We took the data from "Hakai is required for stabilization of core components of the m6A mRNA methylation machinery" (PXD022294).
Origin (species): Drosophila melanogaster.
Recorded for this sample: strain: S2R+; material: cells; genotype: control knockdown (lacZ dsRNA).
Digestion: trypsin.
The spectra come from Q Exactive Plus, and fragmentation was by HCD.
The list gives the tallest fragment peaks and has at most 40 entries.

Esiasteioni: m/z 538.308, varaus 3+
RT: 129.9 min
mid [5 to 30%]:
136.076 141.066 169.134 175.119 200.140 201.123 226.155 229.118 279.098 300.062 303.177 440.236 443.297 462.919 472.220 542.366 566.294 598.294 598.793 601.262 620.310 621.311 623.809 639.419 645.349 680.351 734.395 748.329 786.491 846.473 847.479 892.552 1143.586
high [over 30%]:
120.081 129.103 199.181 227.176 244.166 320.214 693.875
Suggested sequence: LLPPNYEFPVAKPK
P(correct): 0.99
Modifications: none
Elemental formula: C79H121N17O19
Calculated monoisotopic mass: 1611.9025 Da
Intensity explained: 74%
Cleavages seen: 7 of 13
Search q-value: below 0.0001
Precursor neutral mass: 1611.902 Da
Residues whose order the peaks leave open: P4-E7, A11-K12, P13-K14
Annotation: 120.081 -> immonium F, 129.103 -> y1-18, 136.076 -> immonium Y, 199.181 -> a2, 200.140 -> AK internal, 226.155 -> y2-18, 227.176 -> b2, 244.166 -> y2, 320.214 -> y6^2+, 443.297 -> y4, 462.919 -> y12^3+, 472.220 -> PPNY internal, 542.366 -> y5, 601.262 -> PPNYE internal, 639.419 -> y6, 645.349 -> y11^2+, 693.875 -> y12^2+, 748.329 -> PPNYEF internal, 786.491 -> y7